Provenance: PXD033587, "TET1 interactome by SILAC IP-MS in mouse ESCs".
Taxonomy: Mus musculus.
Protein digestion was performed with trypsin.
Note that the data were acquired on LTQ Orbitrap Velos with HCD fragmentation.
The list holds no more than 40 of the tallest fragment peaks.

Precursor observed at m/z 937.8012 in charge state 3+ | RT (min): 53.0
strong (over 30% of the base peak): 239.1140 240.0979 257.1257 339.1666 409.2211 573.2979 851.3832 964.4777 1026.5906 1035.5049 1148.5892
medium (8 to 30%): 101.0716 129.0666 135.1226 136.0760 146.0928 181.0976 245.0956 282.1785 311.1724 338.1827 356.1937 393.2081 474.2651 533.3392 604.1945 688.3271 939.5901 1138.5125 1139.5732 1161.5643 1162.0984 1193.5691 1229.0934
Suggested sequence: QQVAPM[Oxidation]DDETGK[Label:13C(6)]ELVLALYDYQEK[Label:13C(6)]
Confidence: strong
Elemental formula: C110[13C]12H191N29O44S; Theoretical neutral mass: 2810.3723 Da; Precursor mass error: +3.4 ppm; Explained intensity: 74%; Neutral mass: 2810.382 Da; Residues whose order the peaks leave open: A4-V15, Y21-Q22, E23-K24
Assigned peaks: {"y_2+": 282.1785, "y_4+": 573.2979, "y_5+": 688.3271, "y_6+": 851.3832, "y_7+": 964.4777, "y_8+": 1035.5049, "y_9+": 1148.5892, "b_2+": 257.1257, "b_3+": 356.1937, "y_1-H2O+": 135.1226, "y_3-NH3+": 393.2081, "b_2-H2O+": 239.1140, "b_2-NH3+": 240.0979, "b_3-H2O+": 338.1827, "b_3-NH3+": 339.1666, "b_4-H2O+": 409.2211, "a_1+": 101.0716, "internal-PM[Oxidation]": 245.0956, "internal-PM[Oxidation]DDE": 604.1945, "immonium Y": 136.0760}